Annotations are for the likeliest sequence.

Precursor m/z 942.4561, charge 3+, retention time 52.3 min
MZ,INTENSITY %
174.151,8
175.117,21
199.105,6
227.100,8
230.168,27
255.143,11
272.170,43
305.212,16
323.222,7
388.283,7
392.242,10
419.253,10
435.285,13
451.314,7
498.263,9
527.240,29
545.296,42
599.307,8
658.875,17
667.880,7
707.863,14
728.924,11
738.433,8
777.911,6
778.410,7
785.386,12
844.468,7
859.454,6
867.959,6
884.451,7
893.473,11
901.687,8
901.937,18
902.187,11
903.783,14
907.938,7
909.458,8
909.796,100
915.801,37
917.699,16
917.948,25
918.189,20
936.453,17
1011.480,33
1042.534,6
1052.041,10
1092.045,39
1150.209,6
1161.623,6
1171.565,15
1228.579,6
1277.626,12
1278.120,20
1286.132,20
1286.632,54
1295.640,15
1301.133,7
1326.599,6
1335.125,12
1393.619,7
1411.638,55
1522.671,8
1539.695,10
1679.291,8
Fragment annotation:
y1	175.117
internal TP	199.105
internal EP	227.100
y2-NH3	255.143
y2	272.170
tag ion	305.212
b1	419.253
y4	498.263
b3-H3PO4	545.296
y5	599.307
b7-H3PO4^2	658.875
b7^2	707.863
y6	785.386
b11^2	907.938
precursor-H3PO4^3	909.796
precursor-H2O^3	936.453
y8	1011.480
y16^2	1092.045
y12-H2O	1393.619
y12	1411.638
y13-NH3	1522.671
y13	1539.695
Possible sequences:
- [TMTpro]-NGS[Phospho]PNK[TMTpro]QPSSEPEWTPEPR | 99%
Molecular formula: C107[13C]14H188N29[15N]4O42P
Monoisotopic mass: 2824.3678 Da
Error: -7.6 ppm
Intensity explained: 47%
Backbone bonds with an ion: 10 of 18
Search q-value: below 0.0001
Source protein: Protein PRRC2B (PRRC2B, Q5JSZ5)
Protein's organism: Homo sapiens
Observed mass: 2824.346 Da

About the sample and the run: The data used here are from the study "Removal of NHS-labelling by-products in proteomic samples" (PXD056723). The study's record names Homo sapiens and Bos taurus. Experimental condition: strain: Expi293; material: cell line tryptic peptides; treatment: pooled quench conditions; extract: phosphopeptide enriched (Zr IMAC); pooled channels: Tris, hydroxylamine, methylamine quench. Digestion: trypsin. Recorded with HCD fragmentation (instrument: Orbitrap Ascend).